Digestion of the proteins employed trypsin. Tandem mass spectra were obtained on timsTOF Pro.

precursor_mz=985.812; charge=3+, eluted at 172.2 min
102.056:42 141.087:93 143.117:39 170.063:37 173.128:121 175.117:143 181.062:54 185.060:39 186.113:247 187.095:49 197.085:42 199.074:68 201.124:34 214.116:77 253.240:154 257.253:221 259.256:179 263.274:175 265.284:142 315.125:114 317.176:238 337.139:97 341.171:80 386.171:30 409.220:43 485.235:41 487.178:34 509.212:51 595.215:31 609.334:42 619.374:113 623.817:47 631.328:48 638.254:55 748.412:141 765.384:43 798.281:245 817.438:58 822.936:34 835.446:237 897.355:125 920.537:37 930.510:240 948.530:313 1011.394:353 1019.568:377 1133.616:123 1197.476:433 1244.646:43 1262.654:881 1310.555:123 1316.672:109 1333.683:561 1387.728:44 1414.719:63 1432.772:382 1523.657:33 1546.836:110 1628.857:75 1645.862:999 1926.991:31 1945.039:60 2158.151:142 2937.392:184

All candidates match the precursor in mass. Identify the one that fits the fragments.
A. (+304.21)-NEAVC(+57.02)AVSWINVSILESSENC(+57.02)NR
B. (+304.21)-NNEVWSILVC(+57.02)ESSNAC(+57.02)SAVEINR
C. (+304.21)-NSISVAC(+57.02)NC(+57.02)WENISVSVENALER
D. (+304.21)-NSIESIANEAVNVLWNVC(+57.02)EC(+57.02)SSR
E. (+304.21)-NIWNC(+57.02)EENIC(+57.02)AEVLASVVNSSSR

Choice D ((+304.21)-NSIESIANEAVNVLWNVC(+57.02)EC(+57.02)SSR).

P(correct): 0.99
Fragment matches:
immonium E 102.056
SI-CO internal 173.128
y1 175.117
SI internal 201.124
VN internal 214.116
y4 509.212
b3 619.374
y5 638.254
b4 748.412
y6 798.281
b5-H2O 817.438
b5 835.446
y7 897.355
a6 920.537
b6-H2O 930.510
b6 948.530
y8 1011.394
b7 1019.568
b8 1133.616
y9 1197.476
b9-H2O 1244.646
b9 1262.654
y10 1310.555
b10-NH3 1316.672
b10 1333.683
b11 1432.772
y12 1523.657
b13-NH3 1628.857
b13 1645.862
b15-H2O 1926.991
b15 1945.039
b17 2158.151